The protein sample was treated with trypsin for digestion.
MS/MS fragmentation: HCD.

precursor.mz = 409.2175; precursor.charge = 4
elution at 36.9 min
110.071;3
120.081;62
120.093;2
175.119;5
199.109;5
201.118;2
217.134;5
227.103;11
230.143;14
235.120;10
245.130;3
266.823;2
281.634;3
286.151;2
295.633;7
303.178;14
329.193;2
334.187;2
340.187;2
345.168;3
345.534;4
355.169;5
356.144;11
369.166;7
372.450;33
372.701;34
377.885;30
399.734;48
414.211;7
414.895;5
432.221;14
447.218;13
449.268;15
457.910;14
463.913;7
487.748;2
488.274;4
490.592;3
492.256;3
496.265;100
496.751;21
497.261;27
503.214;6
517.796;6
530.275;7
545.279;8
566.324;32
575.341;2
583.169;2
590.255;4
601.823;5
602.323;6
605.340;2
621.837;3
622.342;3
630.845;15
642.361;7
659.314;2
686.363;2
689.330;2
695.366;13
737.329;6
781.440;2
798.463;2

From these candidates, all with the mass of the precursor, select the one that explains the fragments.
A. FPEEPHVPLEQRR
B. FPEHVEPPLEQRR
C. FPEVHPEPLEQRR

Option A. b and y ions matched in the spectrum: 18 for A, 10 for B and 10 for C.

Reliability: probable, 90%
Competing matches: RFPEEPHVPLEQR (unlikely, 10%)
Fragment ions for the leading candidate:
- y1, 175.12
- y3++, 230.14
- y6, 798.46
- y6++, 399.73
- y6+++, 266.82
- y7++, 449.27
- y8++, 517.80
- y8+++, 345.53
- y9++, 566.32
- y9+++, 377.89
- y10++, 630.85
- y11++, 695.37
- y11+++, 463.91
- y12+++, 496.27
- y12++++, 372.45
- b2, 245.13
- b4, 503.21
- b6, 737.33
- b6++, 369.17
- y4-NH3++, 286.15
- y6-NH3, 781.44
- y10-H2O++, 621.84
- y11-H2O++, 686.36
- a2, 217.13
- int PE-CO, 199.11
- int PE, 227.10
- int PH, 235.12
- int PHV, 334.19
- int PLE, 340.19
- int PEE, 356.14
- int EQR, 414.21
- int PEEPH, 590.26
- int PEEPHV, 689.33
- imm H, 110.07
- imm F, 120.08
- y12++++ isotope, 372.70
- y10-H2O++ isotope, 622.34